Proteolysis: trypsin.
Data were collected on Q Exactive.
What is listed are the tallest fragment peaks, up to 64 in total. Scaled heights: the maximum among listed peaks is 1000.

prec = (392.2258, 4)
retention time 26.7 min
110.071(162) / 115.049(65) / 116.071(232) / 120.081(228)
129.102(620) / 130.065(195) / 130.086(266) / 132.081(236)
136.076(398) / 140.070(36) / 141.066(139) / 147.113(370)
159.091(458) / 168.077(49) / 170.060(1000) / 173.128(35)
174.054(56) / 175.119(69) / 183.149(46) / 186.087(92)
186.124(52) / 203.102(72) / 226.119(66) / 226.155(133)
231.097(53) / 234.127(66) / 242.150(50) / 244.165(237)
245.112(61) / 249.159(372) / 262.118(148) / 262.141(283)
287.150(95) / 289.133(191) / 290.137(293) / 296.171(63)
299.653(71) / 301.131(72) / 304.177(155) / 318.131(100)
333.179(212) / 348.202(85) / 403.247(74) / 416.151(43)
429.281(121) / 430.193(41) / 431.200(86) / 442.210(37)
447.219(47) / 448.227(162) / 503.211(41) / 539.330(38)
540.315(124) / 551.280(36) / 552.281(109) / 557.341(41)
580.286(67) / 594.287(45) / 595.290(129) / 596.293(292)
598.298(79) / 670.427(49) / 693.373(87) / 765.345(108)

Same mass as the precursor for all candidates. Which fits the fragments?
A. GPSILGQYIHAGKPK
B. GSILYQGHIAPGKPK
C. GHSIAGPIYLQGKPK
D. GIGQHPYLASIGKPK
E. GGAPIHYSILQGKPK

GGAPIHYSILQGKPK (E). Count the b and y ions that match: 3 for A, 3 for B, 5 for C, 3 for D and 7 for E.

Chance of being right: 0.99
Assignments: 147.113 [y1], 244.165 [y2], 429.281 [y4], 557.341 [y5], 670.427 [y6], 115.049 [b2], 186.087 [b3], 129.102 [y1-18], 130.086 [y1-17], 226.155 [y2-18], 540.315 [y5-17], 168.077 [b3-18], 226.119 [internal GAP], 348.202 [internal PIH], 598.298 [internal PIHYS], 110.071 [H immonium], 136.076 [Y immonium]